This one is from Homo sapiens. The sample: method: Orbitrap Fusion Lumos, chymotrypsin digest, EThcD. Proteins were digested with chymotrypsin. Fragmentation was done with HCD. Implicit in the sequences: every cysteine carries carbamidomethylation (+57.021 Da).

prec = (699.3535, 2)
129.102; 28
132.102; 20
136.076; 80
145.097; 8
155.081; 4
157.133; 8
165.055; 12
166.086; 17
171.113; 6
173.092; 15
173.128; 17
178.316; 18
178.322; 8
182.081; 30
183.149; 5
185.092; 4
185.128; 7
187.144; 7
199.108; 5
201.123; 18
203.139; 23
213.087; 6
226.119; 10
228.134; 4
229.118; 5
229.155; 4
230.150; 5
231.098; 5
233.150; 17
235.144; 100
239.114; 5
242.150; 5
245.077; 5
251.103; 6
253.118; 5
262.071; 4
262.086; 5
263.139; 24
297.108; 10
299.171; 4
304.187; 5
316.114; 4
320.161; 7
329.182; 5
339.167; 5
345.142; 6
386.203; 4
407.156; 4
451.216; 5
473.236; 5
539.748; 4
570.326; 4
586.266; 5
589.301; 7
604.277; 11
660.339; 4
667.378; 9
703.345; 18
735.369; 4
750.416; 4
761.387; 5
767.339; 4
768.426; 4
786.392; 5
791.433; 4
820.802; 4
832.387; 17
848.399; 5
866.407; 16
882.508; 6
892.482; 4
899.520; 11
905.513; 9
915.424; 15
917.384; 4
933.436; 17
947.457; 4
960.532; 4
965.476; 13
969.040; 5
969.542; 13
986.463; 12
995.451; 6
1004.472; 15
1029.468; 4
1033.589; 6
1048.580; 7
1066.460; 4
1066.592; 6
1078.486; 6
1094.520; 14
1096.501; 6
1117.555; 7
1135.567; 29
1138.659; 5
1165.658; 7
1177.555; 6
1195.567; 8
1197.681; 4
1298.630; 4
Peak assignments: {"132.10": "y(1)", "136.08": "imm(Y)", "185.13": "y(2)-18", "203.14": "y(2)", "235.14": "a(2)", "263.14": "b(2)", "304.19": "y(3)", "320.16": "b(3)", "345.14": "internal GGET", "407.16": "internal YGGE", "735.37": "b(7)", "791.43": "y(7)", "848.40": "b(8)-18", "866.41": "b(8)", "892.48": "y(8)", "947.46": "b(9)-18", "965.48": "b(9)", "1094.52": "b(10)", "1117.56": "y(11)-18", "1135.57": "y(11)", "1177.56": "b(11)-18", "1195.57": "b(11)", "1298.63": "y(12)"}
Top candidate: VYGGETKMVETAL
Probability correct: 0.99
Formula: C61H100N14O21S | Calculated mass: 1396.6908 Da | Error: +1.2 ppm | Bond coverage: 11 of 12 | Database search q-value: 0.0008 | From protein: Immunoglobulin J chain (JCHAIN, P01591) | Position in protein: 139-151 | Observed mass: 1396.692 Da | Order not shown by the fragments: G4-E5